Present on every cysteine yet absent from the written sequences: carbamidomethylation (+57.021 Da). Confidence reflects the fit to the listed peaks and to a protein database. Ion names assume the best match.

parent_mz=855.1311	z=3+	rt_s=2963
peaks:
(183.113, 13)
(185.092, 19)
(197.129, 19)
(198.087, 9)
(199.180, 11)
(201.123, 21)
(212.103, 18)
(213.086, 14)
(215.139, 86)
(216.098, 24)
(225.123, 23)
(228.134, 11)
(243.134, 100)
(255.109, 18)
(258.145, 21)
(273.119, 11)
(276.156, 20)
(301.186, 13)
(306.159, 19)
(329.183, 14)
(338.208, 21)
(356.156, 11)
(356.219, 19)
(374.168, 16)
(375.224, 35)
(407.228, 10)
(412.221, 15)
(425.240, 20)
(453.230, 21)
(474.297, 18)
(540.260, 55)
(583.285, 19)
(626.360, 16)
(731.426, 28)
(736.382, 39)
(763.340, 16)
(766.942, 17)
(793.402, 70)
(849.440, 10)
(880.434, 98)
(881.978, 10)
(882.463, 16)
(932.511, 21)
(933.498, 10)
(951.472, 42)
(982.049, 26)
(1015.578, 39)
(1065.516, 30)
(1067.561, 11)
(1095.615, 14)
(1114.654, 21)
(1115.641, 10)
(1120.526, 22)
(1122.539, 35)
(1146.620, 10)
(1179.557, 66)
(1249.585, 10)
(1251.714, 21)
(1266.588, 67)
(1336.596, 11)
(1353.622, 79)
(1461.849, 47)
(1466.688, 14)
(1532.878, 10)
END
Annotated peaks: y13 1461.849 | y9 1015.578 | y3 375.224 | y13++ 731.426 | y18++ 982.049 | int. TGG 216.098 | y2-H2O 258.145 | y17++ 932.511 | y10 1114.654 | y11 1251.714 | y2 276.156 | b7-H2O 583.285 | b3-H2O 255.109 | y4 474.297 | y14++ 766.942 | b4 374.168 | y11++ 626.360 | y21++ 1095.615 | int. TGGI 329.183 | b3 273.119 | int. GGI 228.134 | b4-H2O 356.156 | parent-NH3+++ 849.440 | y16++ 881.978 | y14 1532.878 | int. TGG-H2O 198.087
Peptide: GSQTGGIVTTEAPIHVSNVQLVVEK (99%)
Chemical formula: C111H187N31O38; Error: +2.4 ppm; Matched intensity: 30%; Observed mass: 2562.371 Da; Stretches of unproven order: G1-Q3, G5-I7, T10-E11, P13-I14, S17-L21, E24-K25

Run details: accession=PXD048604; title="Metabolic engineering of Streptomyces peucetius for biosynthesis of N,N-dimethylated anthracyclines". organism=Streptomyces peucetius subsp. caesius. Proteolytic enzyme: trypsin. Instrument and fragmentation method: Q Exactive HF, HCD.